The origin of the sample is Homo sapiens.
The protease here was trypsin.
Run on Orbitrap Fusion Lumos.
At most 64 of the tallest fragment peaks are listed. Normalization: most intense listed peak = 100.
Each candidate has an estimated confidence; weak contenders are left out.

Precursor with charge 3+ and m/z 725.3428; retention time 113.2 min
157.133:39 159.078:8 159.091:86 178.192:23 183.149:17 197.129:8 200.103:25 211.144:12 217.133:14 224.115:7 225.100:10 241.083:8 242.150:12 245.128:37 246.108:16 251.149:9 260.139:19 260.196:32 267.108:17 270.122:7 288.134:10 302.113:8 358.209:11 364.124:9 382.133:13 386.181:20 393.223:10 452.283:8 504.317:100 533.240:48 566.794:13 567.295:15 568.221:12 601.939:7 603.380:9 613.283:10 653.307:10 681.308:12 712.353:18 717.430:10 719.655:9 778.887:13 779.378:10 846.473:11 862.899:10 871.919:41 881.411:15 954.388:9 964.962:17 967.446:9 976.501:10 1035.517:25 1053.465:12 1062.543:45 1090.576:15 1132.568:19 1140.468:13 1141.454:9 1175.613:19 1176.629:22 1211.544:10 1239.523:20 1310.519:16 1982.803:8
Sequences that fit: {"SGTWWDEHLSEENVPFIK": 0.99}
Modifications: none | Formula: C100H140N24O31 | Calculated mass: 2173.0116 Da | Explained intensity: 39% | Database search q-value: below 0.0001 | Protein's organism: Homo sapiens | Order taken from the database: S1-T3, D6-H8, S10-E11, P15-F16, I17-K18
Annotation:
260.196 → y2
504.317 → y4
603.380 → y5
717.430 → y6
846.473 → y7
1062.543 → y9
1175.613 → y10
778.887 → y13(2+)
871.919 → y14(2+)
964.962 → y15(2+)
246.108 → b3
712.353 → y12-H2O(2+)
358.209 → int(PFI)
364.124 → int(DEH-H2O)
382.133 → int(DEH)
159.091 → immonium W